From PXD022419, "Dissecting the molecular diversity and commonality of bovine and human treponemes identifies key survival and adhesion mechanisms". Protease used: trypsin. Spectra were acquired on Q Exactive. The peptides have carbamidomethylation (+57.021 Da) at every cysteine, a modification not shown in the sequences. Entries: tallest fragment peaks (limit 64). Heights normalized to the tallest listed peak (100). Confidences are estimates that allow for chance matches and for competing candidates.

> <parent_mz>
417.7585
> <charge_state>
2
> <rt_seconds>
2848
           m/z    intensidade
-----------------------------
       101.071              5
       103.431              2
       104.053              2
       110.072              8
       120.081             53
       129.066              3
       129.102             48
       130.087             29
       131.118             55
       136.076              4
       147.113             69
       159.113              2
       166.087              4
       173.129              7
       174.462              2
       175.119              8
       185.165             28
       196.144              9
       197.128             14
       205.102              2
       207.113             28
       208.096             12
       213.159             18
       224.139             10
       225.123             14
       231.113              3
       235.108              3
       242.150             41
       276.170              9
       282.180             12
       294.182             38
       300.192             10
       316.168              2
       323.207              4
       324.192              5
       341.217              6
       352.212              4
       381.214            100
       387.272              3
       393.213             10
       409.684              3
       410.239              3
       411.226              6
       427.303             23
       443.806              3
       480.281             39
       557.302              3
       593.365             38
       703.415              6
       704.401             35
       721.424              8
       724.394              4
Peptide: IQLVSFK 0.99
Modified residues: none
Molecular formula: C40H67N9O10
Cleavages seen: 6 of 6
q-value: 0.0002
Order not fixed by the main ion series: none
Peak labels:
381.214 y3
147.113 y1
120.081 imm(F)
129.102 y1-H2O
242.150 b2
480.281 y4
294.182 y2
593.365 y5
704.401 y6-NH3
130.087 y1-NH3
207.113 SF-CO internal
185.165 LV-CO internal
213.159 LV internal
225.123 b2-NH3
282.180 LVS-H2O internal
300.192 LVS internal
224.139 b2-H2O
276.170 y2-H2O
721.424 y6
703.415 y6-H2O
341.217 QLV internal
101.071 imm(Q)
352.212 y6-H2O^2
235.108 SF internal